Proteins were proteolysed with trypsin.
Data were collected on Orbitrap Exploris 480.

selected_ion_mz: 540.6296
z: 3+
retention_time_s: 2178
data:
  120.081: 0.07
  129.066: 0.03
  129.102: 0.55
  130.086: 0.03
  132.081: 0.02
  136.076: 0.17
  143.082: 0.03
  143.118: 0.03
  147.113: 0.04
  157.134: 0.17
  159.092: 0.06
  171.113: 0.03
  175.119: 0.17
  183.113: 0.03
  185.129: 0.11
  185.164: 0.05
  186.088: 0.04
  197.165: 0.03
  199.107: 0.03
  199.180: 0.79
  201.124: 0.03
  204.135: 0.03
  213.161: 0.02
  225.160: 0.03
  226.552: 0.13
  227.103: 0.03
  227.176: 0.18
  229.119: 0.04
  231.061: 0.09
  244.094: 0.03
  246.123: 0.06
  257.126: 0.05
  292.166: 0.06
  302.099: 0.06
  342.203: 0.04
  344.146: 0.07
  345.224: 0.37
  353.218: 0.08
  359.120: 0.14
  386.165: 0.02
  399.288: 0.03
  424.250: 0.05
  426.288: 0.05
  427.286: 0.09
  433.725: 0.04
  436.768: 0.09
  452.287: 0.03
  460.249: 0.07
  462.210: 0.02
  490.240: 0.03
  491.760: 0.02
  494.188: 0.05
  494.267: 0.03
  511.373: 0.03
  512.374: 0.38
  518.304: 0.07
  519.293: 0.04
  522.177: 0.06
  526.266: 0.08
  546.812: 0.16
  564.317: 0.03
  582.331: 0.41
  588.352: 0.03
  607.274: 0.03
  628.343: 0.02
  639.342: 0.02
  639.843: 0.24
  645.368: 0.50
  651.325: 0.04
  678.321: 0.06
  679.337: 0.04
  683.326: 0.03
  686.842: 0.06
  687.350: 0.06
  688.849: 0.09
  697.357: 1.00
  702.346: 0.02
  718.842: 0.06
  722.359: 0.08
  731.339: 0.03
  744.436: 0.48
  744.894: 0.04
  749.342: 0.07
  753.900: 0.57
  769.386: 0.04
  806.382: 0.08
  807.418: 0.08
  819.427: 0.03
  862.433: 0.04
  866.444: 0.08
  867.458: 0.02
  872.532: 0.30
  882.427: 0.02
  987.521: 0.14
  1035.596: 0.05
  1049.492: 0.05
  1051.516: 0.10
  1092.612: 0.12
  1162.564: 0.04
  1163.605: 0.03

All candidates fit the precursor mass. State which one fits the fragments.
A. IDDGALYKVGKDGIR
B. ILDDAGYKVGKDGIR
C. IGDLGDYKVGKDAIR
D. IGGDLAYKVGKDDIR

B. Tally of matched b and y ions: 13 for A, 18 for B, 4 for C and 3 for D.

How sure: almost certain, 99%
Fragment assignments:
129.066,internal AG
136.076,immonium Y
143.118,internal GI-CO
171.113,internal GI
175.119,y1
199.180,a2
201.124,internal LD-CO
227.176,b2
229.119,internal LD
231.061,internal DD
244.094,internal DAG
292.166,internal YK
302.099,internal DDA
342.203,b3
344.146,internal LDD
345.224,y3
359.120,internal DDAG
436.768,y8^2
460.249,y4
518.304,y9^2
546.812,y10^2
582.331,y11^2
588.352,y5
628.343,y6-NH3
639.843,y12^2
645.368,y6
688.849,y13-NH3^2
697.357,y13^2
744.436,y7
744.894,y14-H2O^2
753.900,y14^2
872.532,y8
1035.596,y9
1092.612,y10